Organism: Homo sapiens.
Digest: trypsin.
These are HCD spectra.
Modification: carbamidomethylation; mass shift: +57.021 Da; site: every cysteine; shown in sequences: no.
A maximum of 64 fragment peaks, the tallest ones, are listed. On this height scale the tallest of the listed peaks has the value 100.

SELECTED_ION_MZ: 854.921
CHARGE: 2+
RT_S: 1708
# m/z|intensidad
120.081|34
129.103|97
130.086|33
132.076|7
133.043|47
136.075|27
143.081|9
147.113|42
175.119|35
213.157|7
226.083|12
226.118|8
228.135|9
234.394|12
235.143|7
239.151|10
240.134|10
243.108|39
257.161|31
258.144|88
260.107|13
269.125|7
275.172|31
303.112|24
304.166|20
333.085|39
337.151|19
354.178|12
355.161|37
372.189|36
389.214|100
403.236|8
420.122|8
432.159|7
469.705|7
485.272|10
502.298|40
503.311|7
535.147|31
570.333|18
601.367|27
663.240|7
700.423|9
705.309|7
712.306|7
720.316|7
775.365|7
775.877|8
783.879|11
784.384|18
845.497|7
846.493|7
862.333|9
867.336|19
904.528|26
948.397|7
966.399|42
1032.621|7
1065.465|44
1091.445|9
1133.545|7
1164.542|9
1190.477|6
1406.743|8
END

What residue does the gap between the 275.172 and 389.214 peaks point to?
Taking the difference yields 114.042, in agreement with asparagine (N), residue mass 114.043.

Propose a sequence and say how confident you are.
- (+43.01)-VCGDSDKGFVVINQK (firm)

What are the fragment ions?
120.081 = imm(F), 129.103 = y1-H2O, 130.086 = y1-NH3, 133.043 = imm(C(cam)), 143.081 = b1, 147.113 = y1, 228.135 = IN internal, 243.108 = NQ internal, 257.161 = y2-H2O, 258.144 = y2-NH3, 275.172 = y2, 303.112 = b2, 304.166 = GFV internal, 333.085 = CGD internal, 372.189 = y3-NH3, 389.214 = y3, 403.236 = GFVV internal, 420.122 = CGDS internal, 485.272 = y4-NH3, 502.298 = y4, 601.367 = y5, 775.365 = y14-NH3 2+, 783.879 = y14 2+, 784.384 = y14 2+ isotope, 862.333 = b8, 904.528 = y8, 1032.621 = y9, 1091.445 = b10-NH3, 1406.743 = y13

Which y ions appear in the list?
y1, y2, y3, y4, y5, y8, y9, y13 and y14.